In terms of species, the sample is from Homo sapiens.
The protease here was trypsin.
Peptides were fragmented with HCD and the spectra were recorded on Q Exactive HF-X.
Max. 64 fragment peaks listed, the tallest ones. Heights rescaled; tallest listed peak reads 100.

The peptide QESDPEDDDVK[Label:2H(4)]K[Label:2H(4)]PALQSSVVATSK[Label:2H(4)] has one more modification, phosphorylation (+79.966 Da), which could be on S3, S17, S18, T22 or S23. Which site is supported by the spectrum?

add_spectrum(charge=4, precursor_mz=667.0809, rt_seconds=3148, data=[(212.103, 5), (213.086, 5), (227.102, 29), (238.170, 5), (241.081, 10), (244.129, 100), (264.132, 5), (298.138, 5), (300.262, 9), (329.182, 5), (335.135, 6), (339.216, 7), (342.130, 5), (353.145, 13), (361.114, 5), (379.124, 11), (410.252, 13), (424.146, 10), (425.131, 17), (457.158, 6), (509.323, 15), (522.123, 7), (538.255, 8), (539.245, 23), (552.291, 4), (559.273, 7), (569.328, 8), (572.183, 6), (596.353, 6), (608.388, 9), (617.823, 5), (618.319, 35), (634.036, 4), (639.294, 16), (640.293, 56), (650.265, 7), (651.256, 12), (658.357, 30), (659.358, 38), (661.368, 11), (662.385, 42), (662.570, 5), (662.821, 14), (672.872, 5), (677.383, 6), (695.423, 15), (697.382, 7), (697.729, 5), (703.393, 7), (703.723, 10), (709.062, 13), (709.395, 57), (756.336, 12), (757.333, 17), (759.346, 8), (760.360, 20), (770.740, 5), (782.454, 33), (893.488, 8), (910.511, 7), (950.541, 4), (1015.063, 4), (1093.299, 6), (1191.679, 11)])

Checked against y20^3+ at 709.395, y8 at 782.454 and y12 at 1191.679: S3 fits, no fit for S17. Take y7 at 695.423, y20^3+ at 709.395 and y8 at 782.454: this evidence fits S3 and not S18. Judged by y7 at 695.423, y20^3+ at 709.395 and y8 at 782.454, the fit is to S3 and not to T22. The site of modification is S3; the peptide is QES[Phospho]DPEDDDVK[Label:2H(4)]K[Label:2H(4)]PALQSSVVATSK[Label:2H(4)].

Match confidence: 0.99
Annotation:
238.170 y2
339.216 y3
410.252 y4
509.323 y5
608.388 y6
695.423 y7
782.454 y8
910.511 y9
1191.679 y12
596.353 y12^2+
950.541 y18^2+
634.036 y18^3+
1015.063 y19^2+
709.395 y20^3+
893.488 y9-NH3
241.081 b2-NH3
522.123 b4-H2O
1093.299 b9-H2O
662.570 parent-H2O^4+
662.821 parent-NH3^4+
329.182 int(LQS)
342.130 int(DPE)
457.158 int(DPED)
572.183 int(PEDDD)